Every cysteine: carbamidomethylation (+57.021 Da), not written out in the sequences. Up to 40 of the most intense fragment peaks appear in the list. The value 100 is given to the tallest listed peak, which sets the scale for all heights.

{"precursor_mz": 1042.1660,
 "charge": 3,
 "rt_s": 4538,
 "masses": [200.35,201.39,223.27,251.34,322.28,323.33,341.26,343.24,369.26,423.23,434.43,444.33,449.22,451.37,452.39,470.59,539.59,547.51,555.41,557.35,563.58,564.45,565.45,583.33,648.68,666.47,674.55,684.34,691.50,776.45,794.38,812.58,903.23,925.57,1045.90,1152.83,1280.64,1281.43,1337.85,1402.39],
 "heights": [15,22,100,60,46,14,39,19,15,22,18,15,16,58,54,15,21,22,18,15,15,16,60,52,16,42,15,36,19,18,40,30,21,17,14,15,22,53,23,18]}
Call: SYAEIEQTITLDHSEGFSVLPDELCAAK isolated at M+1
Assignment confidence: fair, 80%
Explained peaks: 200.35 = y2-H2O; 201.39 = y2-NH3; 223.27 = a2; 251.34 = b2; 322.28 = b3; 423.23 = a4; 449.22 = y4; 451.37 = b4; 564.45 = b5; 674.55 = y6-NH3; 691.50 = y6; 1280.64 = y23 2+

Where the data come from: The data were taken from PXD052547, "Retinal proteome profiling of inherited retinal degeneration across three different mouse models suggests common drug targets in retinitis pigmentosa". Species sampled: Mus musculus. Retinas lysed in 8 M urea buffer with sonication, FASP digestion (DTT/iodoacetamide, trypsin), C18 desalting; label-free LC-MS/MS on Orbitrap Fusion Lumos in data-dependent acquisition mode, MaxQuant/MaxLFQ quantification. Sample details: material: retina; genotype: RhoP23H/WT heterozygous; health: retinitis pigmentosa model (autosomal dominant). Proteins were subjected to digestion with trypsin. Fragmentation by HCD; spectra measured on Orbitrap Fusion Lumos. Expect fragment mass errors of up to 0.5 m/z.